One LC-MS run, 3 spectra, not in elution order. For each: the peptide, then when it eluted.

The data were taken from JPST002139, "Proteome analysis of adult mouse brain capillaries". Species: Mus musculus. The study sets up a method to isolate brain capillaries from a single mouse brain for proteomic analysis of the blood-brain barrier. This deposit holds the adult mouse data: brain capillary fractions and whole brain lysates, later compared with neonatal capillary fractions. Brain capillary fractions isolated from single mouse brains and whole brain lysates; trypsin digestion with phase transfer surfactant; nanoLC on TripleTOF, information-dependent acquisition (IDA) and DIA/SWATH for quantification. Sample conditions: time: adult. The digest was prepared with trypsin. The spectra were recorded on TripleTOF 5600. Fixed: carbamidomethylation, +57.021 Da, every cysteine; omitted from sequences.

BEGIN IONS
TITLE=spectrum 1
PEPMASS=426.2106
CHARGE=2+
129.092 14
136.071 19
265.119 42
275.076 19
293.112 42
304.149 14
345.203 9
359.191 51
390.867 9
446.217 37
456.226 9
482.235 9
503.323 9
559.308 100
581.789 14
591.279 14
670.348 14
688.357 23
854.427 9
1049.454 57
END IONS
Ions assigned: y3 = 359.191, y4 = 446.217, y5 = 559.308, y6 = 688.357, b2 = 293.112, y6-H2O = 670.348, a2 = 265.119
Assignment: YEISPDK, probability 0.99
Elution time: 21.6 minutes

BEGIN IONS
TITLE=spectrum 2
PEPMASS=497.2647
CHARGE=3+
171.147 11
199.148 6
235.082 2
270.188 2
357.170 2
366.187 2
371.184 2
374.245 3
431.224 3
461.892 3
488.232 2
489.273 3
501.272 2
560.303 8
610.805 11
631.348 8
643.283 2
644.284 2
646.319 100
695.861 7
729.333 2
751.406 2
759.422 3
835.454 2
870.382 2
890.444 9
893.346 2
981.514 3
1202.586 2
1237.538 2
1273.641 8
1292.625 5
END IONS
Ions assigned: y3 = 374.245, y4 = 489.273, y5 = 560.303, y6 = 631.348, y7 = 759.422, y8 = 890.444, y11²⁺ = 610.805, y12²⁺ = 646.319, y13²⁺ = 695.861, b2 = 199.148, y11-H2O = 1202.586, y12-H2O = 1273.641, a2 = 171.147
Assignment: VVATTQMQAADARK, probability 0.99
Elution time: 19.8 minutes

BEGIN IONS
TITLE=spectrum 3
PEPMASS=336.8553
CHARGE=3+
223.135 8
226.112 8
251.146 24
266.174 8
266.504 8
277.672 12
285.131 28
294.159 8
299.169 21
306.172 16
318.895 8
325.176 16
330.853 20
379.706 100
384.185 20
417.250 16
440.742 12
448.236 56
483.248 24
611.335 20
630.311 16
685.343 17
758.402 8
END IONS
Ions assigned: y3 = 417.250, y5 = 611.335, y5²⁺ = 306.172, y6 = 758.402, y6²⁺ = 379.706, y7²⁺ = 448.236, b2 = 251.146, prec-H2O³⁺ = 330.853, HF internal = 285.131
Assignment: LHFGHNRK, probability 0.98
Elution time: 10.7 minutes